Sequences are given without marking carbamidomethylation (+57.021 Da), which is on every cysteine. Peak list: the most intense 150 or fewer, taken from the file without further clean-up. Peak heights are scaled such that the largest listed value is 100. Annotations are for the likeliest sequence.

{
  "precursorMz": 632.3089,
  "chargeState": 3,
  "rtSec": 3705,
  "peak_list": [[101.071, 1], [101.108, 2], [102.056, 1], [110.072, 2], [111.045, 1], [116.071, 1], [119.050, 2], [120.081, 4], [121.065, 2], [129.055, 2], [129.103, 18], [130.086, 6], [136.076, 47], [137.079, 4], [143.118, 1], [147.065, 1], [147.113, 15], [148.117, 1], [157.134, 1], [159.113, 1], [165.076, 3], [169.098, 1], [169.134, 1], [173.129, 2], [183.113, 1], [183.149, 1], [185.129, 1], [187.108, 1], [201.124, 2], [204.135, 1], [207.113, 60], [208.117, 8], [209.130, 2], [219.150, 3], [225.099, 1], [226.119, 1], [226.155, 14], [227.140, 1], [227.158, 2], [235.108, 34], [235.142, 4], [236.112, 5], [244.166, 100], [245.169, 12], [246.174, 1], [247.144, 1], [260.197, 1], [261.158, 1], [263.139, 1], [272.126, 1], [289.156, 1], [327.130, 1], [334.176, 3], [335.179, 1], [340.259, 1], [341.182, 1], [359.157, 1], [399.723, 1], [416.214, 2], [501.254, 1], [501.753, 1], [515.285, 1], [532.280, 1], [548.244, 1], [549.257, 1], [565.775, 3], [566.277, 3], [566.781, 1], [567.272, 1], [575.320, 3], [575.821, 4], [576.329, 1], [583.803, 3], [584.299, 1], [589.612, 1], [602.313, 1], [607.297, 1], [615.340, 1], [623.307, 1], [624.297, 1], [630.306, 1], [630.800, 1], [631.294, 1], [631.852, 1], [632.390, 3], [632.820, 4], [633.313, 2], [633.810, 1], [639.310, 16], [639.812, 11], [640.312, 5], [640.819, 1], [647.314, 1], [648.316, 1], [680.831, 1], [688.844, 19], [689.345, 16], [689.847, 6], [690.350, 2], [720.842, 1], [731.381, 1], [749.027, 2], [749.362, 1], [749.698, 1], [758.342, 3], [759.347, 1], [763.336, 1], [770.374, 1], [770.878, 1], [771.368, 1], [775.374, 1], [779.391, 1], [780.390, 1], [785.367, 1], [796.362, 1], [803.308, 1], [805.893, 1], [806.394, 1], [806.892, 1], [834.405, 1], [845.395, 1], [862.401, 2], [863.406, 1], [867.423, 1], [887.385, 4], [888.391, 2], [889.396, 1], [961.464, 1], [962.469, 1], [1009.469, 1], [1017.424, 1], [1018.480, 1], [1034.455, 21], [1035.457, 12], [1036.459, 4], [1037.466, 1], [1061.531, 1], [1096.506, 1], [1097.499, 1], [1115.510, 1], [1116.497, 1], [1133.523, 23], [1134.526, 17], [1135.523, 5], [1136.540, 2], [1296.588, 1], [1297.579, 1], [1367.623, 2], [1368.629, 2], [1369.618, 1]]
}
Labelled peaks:
mz,ion
101.07,immonium Q
101.11,immonium K
102.06,immonium E
120.08,immonium F
129.10,y1-H2O
130.09,y1-NH3
136.08,immonium Y
137.08,immonium Y isotope
147.11,y1
148.12,y1 isotope
159.11,int(SV-CO)
169.10,int(SV-H2O)
187.11,int(SV)
207.11,int(AY-CO)
208.12,int(AY-CO) isotope
219.15,int(VF-CO)
226.16,y2-H2O
227.14,y2-NH3
227.16,y2-H2O isotope
235.11,int(AY)
235.14,int(YV-CO)
236.11,int(AY) isotope
244.17,y2
245.17,y2 isotope
246.17,y2 2nd isotope
247.14,int(VF)
263.14,int(YV)
272.13,int(VGD)
334.18,int(AYV)
335.18,int(AYV) isotope
341.18,y3-H2O
359.16,int(SVGD)
416.21,y4
501.25,y9^2
501.75,y9^2 isotope
515.29,y5
548.24,int(FERD)
565.78,y10^2
566.28,y10^2 isotope
566.78,y10^2 2nd isotope
602.31,y6
630.31,y11-H2O^2
639.31,y11^2
639.81,y11^2 isotope
640.31,y11^2 2nd isotope
640.82,y11^2 3rd isotope
647.31,b10^2
688.84,y12^2
689.35,y12^2 isotope
689.85,y12^2 2nd isotope
690.35,y12^2 3rd isotope
770.37,y13^2
770.88,y13^2 isotope
805.89,y14^2
806.39,y14^2 isotope
806.89,y14^2 2nd isotope
845.40,y8
Sequence: (+42.01)-NKAYVFERDQSVGDPK
Reliability: fairly confident
Formula: C83H127N23O28
Theoretical neutral mass: 1893.9221 Da
Explained intensity: 71%
Source protein: Lysosome membrane protein 2 (SCARB2, Q14108)
Protein positions: 114-129
Protein's organism: Homo sapiens
Order taken from the database: N1-K2, D9-Q10, G13-D14

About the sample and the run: The analysed material came from Homo sapiens. Sample conditions: method: Q Exactive, LC-MS/MS. Fragmentation was carried out by HCD.